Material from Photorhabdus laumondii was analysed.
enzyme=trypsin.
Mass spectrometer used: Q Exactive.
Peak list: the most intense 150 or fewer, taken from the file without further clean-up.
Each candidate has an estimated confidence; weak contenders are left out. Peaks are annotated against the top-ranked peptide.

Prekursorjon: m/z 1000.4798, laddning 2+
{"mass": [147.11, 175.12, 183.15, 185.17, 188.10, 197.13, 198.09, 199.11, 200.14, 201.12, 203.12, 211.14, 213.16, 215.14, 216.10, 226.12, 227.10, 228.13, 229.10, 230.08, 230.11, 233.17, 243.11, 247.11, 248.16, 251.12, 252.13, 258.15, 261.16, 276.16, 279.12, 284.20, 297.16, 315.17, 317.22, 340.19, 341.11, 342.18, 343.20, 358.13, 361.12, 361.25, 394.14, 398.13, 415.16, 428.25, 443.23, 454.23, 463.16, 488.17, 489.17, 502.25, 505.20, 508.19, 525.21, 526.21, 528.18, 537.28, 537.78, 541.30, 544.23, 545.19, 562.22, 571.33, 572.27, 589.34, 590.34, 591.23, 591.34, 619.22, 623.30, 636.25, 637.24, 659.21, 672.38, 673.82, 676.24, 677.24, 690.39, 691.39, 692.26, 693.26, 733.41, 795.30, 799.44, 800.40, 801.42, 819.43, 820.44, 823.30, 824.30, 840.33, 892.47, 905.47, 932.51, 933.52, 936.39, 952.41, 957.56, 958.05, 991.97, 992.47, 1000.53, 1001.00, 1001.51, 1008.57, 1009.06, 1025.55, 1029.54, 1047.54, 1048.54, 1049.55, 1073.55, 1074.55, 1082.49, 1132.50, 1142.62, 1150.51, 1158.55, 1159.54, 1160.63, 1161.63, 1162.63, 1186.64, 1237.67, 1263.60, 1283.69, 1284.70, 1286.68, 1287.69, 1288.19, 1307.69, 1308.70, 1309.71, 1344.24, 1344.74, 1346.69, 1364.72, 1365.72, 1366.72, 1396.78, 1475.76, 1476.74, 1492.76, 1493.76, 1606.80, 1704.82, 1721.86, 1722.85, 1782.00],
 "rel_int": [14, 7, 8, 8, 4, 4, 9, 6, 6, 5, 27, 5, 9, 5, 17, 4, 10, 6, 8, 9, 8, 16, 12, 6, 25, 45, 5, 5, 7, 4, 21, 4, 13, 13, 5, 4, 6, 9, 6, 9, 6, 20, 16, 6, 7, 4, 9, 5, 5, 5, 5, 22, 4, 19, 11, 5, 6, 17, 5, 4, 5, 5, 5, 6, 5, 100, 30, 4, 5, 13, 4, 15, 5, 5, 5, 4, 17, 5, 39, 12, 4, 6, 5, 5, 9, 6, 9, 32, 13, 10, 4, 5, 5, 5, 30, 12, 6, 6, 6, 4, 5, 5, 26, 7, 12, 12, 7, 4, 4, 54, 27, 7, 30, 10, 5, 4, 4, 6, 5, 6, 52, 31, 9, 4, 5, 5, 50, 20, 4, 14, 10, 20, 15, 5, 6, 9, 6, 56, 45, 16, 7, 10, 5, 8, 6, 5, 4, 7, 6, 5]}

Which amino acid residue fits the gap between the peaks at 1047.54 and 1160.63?
Delta = 113.09; match: leucine or isoleucine (L/I) (residue mass 113.08).

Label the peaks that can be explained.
{"147.11": "y1", "197.13": "int(LT-H2O)", "199.11": "int(TP)", "215.14": "int(LT)", "229.10": "int(PM)", "230.08": "int(DN)", "233.17": "int(FL-CO)", "243.11": "int(NQ)", "248.16": "y2", "251.12": "a2", "252.13": "a2 M+1", "261.16": "int(FL)", "279.12": "b2", "342.18": "int(PML)", "358.13": "int(DNQ)", "361.12": "int(MDN)", "361.25": "y3", "394.14": "b3", "415.16": "int(DNQG)", "443.23": "int(TPML)", "489.17": "int(MDNQ)", "508.19": "b4", "571.33": "y5-H2O", "589.34": "y5", "590.34": "y5 M+1", "591.34": "y5 M+2", "619.22": "b5-NH3", "636.25": "b5", "637.24": "b5 M+1", "672.38": "y6-H2O", "676.24": "b6-NH3", "677.24": "b6-NH3 M+1", "690.39": "y6", "691.39": "y6 M+1", "693.26": "b6", "801.42": "y7-H2O", "819.43": "y7", "820.44": "y7 M+1", "840.33": "b7", "932.51": "y8", "933.52": "y8 M+1", "936.39": "b8-NH3", "991.97": "precursor-NH3++", "992.47": "precursor-NH3++ M+1", "1047.54": "y9", "1048.54": "y9 M+1", "1049.55": "y9 M+2", "1142.62": "y10-H2O", "1160.63": "y10", "1161.63": "y10 M+1", "1162.63": "y10 M+2", "1307.69": "y11", "1308.70": "y11 M+1", "1309.71": "y11 M+2", "1364.72": "y12", "1365.72": "y12 M+1", "1366.72": "y12 M+2", "1475.76": "y13-NH3", "1476.74": "y13-NH3 M+1", "1704.82": "y15-NH3", "1721.86": "y15", "1722.85": "y15 M+1"}

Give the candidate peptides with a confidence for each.
FMDNQGFLDIETPMLTK
ID confidence: secure